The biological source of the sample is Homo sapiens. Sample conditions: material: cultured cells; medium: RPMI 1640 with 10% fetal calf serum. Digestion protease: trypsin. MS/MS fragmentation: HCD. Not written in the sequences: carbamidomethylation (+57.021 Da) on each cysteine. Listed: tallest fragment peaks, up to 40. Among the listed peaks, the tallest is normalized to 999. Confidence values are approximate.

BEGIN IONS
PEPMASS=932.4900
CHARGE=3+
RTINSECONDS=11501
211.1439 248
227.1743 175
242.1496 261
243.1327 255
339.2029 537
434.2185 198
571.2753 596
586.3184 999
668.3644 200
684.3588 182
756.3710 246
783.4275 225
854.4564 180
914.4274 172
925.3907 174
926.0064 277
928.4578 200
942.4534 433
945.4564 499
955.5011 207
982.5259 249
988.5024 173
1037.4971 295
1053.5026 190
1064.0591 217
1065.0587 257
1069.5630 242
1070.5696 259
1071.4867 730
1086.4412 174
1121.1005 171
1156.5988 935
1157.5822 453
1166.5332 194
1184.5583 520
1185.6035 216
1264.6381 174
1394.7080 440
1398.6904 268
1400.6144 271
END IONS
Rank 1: SPLQELYNPIQLELSNTAVLHQMR selected as M+1 [0.80]; else SPLQELYNPIQ(deam)LELSNTAVLHQMR [0.05]
Protein: Carbohydrate sulfotransferase 11 (CHST11, Q9NPF2)
Residues: 58-81
Precursor neutral mass: 2794.448 Da (M+1 peak)
Assigned peaks for the first candidate: internal-PLQ (339.2029) | y3 (434.2185) | y4 (571.2753) | b6 (668.3644) | y5 (684.3588) | y6 (783.4275) | y7 (854.4564) | b8-NH3 (928.4578) | b8 (945.4564) | y8 (955.5011) | y17 2+ (982.5259) | y18 2+ (1064.0591) | y9 (1069.5630) | y9 M+1 (1070.5696) | y10 (1156.5988) | y12 (1398.6904)
Another precursor seems to contribute: ETGQEHELIESM(ox)PLLEWFANNYK (3+), giving y6 (756.3710) | y8 (1071.4867) | b10 (1166.5332) | y11 (1394.7080)